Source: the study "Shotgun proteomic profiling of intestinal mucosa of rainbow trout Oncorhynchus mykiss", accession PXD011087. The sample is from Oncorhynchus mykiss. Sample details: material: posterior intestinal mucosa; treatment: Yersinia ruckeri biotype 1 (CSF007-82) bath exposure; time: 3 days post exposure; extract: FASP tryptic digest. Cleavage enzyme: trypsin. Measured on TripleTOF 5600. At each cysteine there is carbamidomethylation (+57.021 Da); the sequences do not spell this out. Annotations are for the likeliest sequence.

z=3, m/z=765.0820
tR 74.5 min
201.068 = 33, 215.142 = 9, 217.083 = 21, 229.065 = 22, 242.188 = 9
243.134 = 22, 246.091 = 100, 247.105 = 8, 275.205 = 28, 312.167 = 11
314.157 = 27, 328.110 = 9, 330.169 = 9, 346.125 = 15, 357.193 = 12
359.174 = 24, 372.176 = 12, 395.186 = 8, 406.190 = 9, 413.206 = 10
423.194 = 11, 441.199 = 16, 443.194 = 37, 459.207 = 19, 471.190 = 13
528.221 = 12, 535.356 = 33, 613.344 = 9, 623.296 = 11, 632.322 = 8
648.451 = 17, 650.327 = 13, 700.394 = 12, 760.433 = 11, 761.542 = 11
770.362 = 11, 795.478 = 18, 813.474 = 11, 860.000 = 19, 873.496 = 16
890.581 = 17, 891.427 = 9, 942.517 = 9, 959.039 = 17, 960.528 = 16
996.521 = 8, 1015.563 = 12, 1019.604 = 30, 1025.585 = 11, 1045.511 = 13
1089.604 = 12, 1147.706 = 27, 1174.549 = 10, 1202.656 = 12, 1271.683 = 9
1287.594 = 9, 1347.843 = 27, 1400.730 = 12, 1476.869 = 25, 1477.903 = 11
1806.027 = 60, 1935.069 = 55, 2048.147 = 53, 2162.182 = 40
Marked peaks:
y2 +KK	275.21
y4 +FL	535.36
y5 +I	648.45
y7 +EL	890.58
y8 +E	1019.60
y9 +K	1147.71
y12 +ESL	1476.87
y13(2+) +I	795.48
y14(2+) +E	860.00
y15 +S	1806.03
y16 +E	1935.07
y17 +L	2048.15
y18 +N	2162.18
b2 +MN	246.09
b3 +L	359.17
y16-H2O(2+)	959.04
y17-H2O(2+)	1015.56
b2-NH3	229.07
b4-NH3	471.19
int ES	217.08
int LK	242.19
int LE	243.13
int ESE	346.13
int EIE	372.18
int LESE	459.21
Likeliest peptide: MNLESEIESLKEELIFLKK, 0.99
Chemical formula: C103H173N23O33S
Share of listed intensity explained: 58%
Backbone bonds with an ion: 13 of 18
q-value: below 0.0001
Order taken from the database: E8-L10, E13-L14, F16-L17